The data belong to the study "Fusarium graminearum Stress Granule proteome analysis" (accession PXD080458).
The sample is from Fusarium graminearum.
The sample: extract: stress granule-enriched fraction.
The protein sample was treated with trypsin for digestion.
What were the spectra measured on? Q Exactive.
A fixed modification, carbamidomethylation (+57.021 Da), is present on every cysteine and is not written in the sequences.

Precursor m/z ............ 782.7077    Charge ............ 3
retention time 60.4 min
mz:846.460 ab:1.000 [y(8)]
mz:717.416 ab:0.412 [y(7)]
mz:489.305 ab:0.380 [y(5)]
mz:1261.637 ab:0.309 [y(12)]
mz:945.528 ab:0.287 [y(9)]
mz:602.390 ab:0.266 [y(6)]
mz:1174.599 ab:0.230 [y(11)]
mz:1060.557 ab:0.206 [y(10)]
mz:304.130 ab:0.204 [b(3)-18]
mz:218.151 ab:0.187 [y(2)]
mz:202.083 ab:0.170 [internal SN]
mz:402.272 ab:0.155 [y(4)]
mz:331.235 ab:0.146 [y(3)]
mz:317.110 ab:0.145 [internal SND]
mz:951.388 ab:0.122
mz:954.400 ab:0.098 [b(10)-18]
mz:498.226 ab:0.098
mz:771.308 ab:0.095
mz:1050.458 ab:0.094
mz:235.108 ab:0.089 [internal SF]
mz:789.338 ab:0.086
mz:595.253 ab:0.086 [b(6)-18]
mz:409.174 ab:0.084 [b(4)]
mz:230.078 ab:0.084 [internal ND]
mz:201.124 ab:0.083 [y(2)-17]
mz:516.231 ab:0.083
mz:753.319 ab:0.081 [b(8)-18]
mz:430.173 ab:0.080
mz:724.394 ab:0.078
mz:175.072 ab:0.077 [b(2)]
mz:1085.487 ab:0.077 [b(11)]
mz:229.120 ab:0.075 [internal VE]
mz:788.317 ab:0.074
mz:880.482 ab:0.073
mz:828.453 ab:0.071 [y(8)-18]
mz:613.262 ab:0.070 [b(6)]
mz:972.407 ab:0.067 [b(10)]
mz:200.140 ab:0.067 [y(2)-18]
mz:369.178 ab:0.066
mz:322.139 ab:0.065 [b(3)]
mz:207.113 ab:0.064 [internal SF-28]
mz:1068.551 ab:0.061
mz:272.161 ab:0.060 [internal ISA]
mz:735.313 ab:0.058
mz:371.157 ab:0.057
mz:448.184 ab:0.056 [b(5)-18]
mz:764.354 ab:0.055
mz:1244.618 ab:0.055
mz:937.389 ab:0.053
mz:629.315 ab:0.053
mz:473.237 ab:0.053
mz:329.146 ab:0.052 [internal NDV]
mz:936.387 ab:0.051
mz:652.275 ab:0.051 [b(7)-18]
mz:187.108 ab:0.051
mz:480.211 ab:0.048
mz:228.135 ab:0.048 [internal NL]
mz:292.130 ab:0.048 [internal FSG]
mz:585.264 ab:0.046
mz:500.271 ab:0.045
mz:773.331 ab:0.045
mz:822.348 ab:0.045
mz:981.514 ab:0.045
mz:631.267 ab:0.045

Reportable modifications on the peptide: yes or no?
No, none.

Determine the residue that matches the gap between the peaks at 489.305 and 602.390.
Gap of 113.085 observed, consistent with residue mass 113.084 for leucine or isoleucine (L/I).

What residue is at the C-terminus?
It is lysine (K).

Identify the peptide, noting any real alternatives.
1. SSFSGFGTSNLSNDVEDISALAK [99%]

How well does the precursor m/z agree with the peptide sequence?
The deviation from the calculated m/z of 782.7080 is -0.4 ppm.